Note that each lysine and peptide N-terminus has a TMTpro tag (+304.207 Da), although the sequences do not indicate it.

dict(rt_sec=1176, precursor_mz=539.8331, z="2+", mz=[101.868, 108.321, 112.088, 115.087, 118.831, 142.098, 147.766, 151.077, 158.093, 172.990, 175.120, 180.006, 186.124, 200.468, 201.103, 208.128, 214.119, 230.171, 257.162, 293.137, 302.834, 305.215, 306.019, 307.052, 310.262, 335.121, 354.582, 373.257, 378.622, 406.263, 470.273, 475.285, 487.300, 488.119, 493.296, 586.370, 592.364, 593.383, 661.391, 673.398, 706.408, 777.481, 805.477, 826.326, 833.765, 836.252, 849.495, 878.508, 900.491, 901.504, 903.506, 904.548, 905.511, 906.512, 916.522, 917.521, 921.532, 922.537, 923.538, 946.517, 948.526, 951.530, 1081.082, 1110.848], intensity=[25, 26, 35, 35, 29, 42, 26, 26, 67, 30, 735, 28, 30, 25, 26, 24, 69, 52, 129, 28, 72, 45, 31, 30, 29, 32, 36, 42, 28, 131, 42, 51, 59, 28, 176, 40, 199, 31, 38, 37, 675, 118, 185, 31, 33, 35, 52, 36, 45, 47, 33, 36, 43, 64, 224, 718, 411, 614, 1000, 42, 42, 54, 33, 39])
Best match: TSVNVVR
Estimated confidence: firm
PTMs: only the fixed ones
Elemental formula: C40[13C]7H84N12[15N]2O14
Calculated mass: 1077.6467 Da
Precursor error: +4.6 ppm
Bond coverage: 6 of 6
Organism: Mus musculus
Observed mass: 1077.652 Da
Fragment matches: 175.120 = y1; 706.408 = b4; 592.364 = b3; 805.477 = b5; 493.296 = b2; 406.263 = b1; 257.162 = y2-NH3; 777.481 = a5; 158.093 = y1-NH3; 487.300 = y4; 475.285 = b2-H2O; 305.215 = whole tag; 373.257 = y3; 470.273 = y4-NH3; 586.370 = y5; 673.398 = y6; 904.548 = b6; 112.088 = imm R-NH3

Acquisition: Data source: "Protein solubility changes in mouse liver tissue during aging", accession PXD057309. Sample from Mus musculus. Sample details: run type: fraction series; material: liver; fraction: 31. The proteins had been digested by trypsin. Precursors were fragmented using HCD; instrument: Orbitrap Exploris 480.